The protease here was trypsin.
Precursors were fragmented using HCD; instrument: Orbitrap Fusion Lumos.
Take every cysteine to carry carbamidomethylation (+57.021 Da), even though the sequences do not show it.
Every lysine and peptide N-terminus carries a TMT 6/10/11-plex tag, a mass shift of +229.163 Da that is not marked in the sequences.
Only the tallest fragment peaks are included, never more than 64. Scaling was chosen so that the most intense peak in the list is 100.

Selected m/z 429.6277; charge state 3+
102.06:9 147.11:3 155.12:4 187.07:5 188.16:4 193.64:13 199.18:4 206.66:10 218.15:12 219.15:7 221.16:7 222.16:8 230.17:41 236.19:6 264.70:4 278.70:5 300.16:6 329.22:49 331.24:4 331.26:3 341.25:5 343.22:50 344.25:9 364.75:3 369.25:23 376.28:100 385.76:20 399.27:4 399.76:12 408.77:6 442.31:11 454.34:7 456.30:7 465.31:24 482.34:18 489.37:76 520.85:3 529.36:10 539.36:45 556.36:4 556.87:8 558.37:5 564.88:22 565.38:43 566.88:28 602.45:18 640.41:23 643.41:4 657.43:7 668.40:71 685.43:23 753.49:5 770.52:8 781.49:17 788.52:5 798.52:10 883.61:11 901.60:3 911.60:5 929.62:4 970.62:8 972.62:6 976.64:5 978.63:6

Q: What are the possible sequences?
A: RLGELLK, 99%

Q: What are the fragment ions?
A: [(102.06, "imm. E"), (187.07, "int GE"), (193.64, "b1 2+"), (230.17, "whole tag"), (278.70, "b3 2+"), (300.16, "int LGE"), (343.22, "b4 2+"), (376.28, "y1"), (399.76, "b5 2+"), (456.30, "b6 2+"), (482.34, "b2-NH3"), (489.37, "y2"), (539.36, "b3-NH3"), (602.45, "y3"), (657.43, "a4"), (668.40, "b4-NH3"), (685.43, "b4"), (770.52, "a5"), (781.49, "b5-NH3"), (788.52, "y5"), (798.52, "b5"), (883.61, "a6"), (901.60, "y6"), (911.60, "b6")]

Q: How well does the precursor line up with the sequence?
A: The calculated value is m/z 429.6235, and the resulting error is +9.7 ppm.

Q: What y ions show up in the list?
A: y1, y2, y3, y5 and y6.